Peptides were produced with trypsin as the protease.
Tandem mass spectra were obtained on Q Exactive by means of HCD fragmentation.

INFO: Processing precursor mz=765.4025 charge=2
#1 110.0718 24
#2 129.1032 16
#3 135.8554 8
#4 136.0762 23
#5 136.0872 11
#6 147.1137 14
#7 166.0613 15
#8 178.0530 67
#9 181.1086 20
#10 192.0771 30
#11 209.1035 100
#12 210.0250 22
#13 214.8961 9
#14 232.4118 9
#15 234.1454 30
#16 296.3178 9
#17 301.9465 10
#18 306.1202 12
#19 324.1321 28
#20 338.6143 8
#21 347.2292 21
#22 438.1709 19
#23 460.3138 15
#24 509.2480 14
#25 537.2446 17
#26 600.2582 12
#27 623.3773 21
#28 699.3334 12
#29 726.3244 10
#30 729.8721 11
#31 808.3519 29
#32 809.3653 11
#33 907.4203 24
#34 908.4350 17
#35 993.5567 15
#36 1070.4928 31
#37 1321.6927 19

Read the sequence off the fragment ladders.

A neutral mass of 1528.790 Da follows from the precursor at m/z 765.4025 with charge 2+.

y series (read from the C-terminus; start 19.018, water plus a proton):
y1 147.1137: +128.0959 = K
y2 234.1454: +87.0317 = S
y3 347.2292: +113.0838 = L/I
y4 460.3138: +113.0846 = L/I
y5 623.3773: +163.0635 = Y
y? 993.5567: +370.1794 = a gap (residues unknown)
y? 1321.6927: +328.1360 = a gap (residues unknown)
Gap between the last y ion and the whole peptide (MH+): 208.11 = perhaps A + H (order unknown)

b series read N-terminus first; origin at a proton (1.007):
b2 209.1035: +208.0962 = perhaps A + H (order unknown)
b3 324.1321: +115.0286 = D
b4 438.1709: +114.0388 = N
b5 537.2446: +99.0737 = V
b? 808.3519: +271.1073 = a gap (residues unknown)
b? 907.4203: +99.0684 = V
b? 1070.4928: +163.0725 = Y

Partial sequence: (208.0962 Da)DNV(271.1073 Da)VYLLSK. Read L as L or I.

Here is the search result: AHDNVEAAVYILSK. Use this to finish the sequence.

208.0962 = AH (calculated 208.096)
271.1073 = EAA (calculated 271.117)
The peptide's calculated mass is 1528.789 Da.

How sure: 99%
Annotated peaks: 110.0718: imm H | 129.1032: y1-18 | 136.0762: imm Y | 147.1137: y1 | 181.1086: a2 | 209.1035: b2 | 234.1454: y2 | 306.1202: b3-18 | 324.1321: b3 | 347.2292: y3 | 438.1709: b4 | 460.3138: y4 | 509.2480: a5 | 537.2446: b5 | 623.3773: y5 | 729.8721: y13^2 | 808.3519: b8 | 907.4203: b9 | 993.5567: y9 | 1070.4928: b10 | 1321.6927: y12